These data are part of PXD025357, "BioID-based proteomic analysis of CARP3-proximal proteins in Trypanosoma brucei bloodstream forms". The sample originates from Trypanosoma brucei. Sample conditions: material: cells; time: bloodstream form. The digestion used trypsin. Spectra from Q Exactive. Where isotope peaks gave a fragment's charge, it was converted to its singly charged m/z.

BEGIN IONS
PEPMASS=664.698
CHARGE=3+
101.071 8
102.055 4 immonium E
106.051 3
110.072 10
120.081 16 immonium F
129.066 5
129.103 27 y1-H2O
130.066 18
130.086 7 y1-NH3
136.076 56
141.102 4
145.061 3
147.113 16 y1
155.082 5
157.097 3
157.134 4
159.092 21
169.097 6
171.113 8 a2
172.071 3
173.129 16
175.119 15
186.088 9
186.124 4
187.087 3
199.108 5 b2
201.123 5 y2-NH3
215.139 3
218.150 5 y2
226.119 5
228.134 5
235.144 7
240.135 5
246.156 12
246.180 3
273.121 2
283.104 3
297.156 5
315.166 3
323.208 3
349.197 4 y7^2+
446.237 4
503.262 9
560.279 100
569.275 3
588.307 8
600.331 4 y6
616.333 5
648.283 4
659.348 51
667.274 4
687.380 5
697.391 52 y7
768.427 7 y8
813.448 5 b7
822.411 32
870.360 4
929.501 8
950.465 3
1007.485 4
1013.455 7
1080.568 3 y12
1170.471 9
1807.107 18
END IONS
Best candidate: TPPKEFIVSGPAAPGPVEAK - 0.90
Modified residues: none | Elemental formula: C92H146N22O27 | Intensity explained: 24% | Backbone bonds with an ion: 8 of 19 | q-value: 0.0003 | Protein match: RNA editing 3' exouridylylase MP99 (Tb10.70.3850, Q38BP2) | Position in protein: 139-158 | Organism: Trypanosoma brucei | Precursor neutral mass: 1991.072 Da | Residues the ladder does not order: T1-P2, P3-I7, S9-A12, G15-E18